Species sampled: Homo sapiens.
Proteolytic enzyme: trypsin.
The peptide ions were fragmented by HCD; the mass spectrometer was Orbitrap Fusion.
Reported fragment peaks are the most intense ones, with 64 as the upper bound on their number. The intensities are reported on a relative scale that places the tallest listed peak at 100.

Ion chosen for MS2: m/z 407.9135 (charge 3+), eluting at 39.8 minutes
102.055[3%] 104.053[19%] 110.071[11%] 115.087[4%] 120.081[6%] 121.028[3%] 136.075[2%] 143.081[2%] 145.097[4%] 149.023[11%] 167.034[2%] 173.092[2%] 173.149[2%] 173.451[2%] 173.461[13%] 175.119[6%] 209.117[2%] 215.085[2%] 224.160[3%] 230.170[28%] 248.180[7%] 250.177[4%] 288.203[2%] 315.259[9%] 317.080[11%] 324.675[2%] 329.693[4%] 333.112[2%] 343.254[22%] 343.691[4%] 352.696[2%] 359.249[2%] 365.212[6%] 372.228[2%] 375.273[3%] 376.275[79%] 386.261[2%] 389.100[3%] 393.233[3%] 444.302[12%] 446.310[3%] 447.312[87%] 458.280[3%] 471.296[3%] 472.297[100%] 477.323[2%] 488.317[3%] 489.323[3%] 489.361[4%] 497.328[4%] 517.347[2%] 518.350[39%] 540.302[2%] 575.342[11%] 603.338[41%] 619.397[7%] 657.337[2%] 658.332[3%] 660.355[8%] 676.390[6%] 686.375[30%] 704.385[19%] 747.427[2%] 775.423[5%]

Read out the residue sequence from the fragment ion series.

The uncharged mass of the precursor at m/z 407.9135 (3+) is 1220.719 Da.

The y ions, taken from the C-terminus, build up from water plus a proton (19.018):
y1 376.275: +357.257 = K(+229.16)
y2 447.312: +71.037 = A
y3 518.350: +71.038 = A
y4 619.397: +101.047 = T
MH+ - last y ion: 602.33 = a gap (residues unknown)

Stepping through the b ions from the N-terminus, beginning from a proton (1.007):
b1 343.254: +342.247 = L/I with the terminal +229.16
b2 472.297: +129.043 = E
b3 603.338: +131.041 = M
b4 704.385: +101.047 = T
b5 775.423: +71.038 = A
MH+ minus water minus the last b ion: 428.29 = a gap, perhaps A + K(+229.16)

The peptide (+229.16)-LEMTAAK(+229.16) is the match, with a theoretical mass of 1220.720 Da. Telling L from I takes more than these masses.

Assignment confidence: almost certain, 98%
Annotated peaks:
472.297  b2
447.312  y2
376.275  y1
603.338  b3
518.350  y3
686.375  b4-H2O
230.170  whole tag
343.254  b1
704.385  b4
104.053  imm M
444.302  a2
575.342  a3
315.259  a1
619.397  y4
676.390  a4
775.423  b5
145.097  internal-TA-CO
115.087  internal-AA-CO
102.055  imm E
224.160  y2^2
173.092  internal-TA
747.427  a5
143.081  internal-AA
359.249  y1-NH3